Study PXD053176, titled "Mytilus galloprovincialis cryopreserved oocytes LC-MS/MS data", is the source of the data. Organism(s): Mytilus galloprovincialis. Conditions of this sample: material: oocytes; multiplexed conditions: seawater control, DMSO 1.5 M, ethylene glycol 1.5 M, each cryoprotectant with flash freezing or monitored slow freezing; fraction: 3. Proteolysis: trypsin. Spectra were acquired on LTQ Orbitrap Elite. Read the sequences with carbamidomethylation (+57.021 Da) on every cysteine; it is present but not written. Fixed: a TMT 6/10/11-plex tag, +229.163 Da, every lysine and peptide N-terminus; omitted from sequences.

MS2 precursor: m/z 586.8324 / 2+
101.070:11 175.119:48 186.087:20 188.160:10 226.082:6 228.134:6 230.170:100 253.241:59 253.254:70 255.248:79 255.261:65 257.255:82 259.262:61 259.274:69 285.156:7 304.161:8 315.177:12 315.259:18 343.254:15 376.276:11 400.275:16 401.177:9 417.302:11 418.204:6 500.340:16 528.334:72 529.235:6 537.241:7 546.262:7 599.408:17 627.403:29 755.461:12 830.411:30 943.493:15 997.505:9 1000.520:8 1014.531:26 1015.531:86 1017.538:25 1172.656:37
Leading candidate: LGQVQNER, probability 0.99
PTMs: only the fixed ones
Elemental formula: C46[13C]4H86N15[15N]O16
Calculated monoisotopic mass: 1171.6512 Da
Precursor mass error: -0.8 ppm
Matched intensity: 39%
Cleavages seen: 7 of 7
Protein's organism: Mytilus galloprovincialis
Measured neutral mass: 1171.650 Da
Order not shown by the fragments: none
Explained peaks: Q immonium (101.070) | y1 (175.119) | intact tag (230.170) | int. GQV (285.156) | y2 (304.161) | a1 (315.259) | b1 (343.254) | b2 (400.275) | y3-NH3 (401.177) | y3 (418.204) | a3 (500.340) | b3 (528.334) | y4-NH3 (529.235) | y4 (546.262) | a4 (599.408) | b4 (627.403) | b5 (755.461) | y7 (830.411) | prec (1172.656)